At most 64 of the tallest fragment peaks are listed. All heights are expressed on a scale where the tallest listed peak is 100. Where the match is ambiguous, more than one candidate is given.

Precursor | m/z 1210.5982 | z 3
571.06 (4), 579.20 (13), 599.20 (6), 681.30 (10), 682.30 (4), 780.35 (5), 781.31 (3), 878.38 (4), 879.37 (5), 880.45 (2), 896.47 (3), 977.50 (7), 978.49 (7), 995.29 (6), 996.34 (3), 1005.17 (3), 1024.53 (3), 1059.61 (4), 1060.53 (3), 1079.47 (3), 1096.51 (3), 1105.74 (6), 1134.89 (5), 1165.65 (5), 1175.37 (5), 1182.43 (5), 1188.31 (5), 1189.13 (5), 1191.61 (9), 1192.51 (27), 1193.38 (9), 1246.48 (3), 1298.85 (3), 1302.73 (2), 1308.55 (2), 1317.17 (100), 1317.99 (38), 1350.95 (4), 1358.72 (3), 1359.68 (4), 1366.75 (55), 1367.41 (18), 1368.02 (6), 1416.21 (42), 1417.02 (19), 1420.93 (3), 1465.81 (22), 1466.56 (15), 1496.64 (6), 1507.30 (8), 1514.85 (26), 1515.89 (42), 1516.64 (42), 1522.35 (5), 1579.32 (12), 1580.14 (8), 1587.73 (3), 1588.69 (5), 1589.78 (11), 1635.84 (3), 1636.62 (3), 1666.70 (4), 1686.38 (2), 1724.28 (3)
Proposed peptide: LNSHFPSNESSVSSFTEIGIHLNAYFLETSK(+8.01)R(+10.01) (prob. 0.90)
Monoisotopic mass: 3628.7917 Da | Precursor error: -5.2 ppm | Share of listed intensity explained: 27% | Bonds covered: 7 of 31 | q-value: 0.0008
Interpreted peaks:
* 1359.68 = y11+
* 1302.73 = y23++
* 1367.41 = y24++
* 1515.89 = y27++
* 1589.78 = y28++
* 599.20 = b5+
* 1192.51 = b22++
* 1366.75 = b25++
* 1507.30 = y27-H2O++
* 879.37 = b8-H2O+
* 1096.51 = b10-NH3+
* 1182.43 = b11-H2O+
* 880.45 = b8-H2O+ 13C

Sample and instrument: The sample analysed here came from Homo sapiens. Conditions of this sample: strain: 293T; material: cell lysate; extract: streptavidin affinity purification. Protease for the digest: trypsin. Recorded on LTQ Orbitrap Velos. Fragment m/z values are accurate only to about 0.5.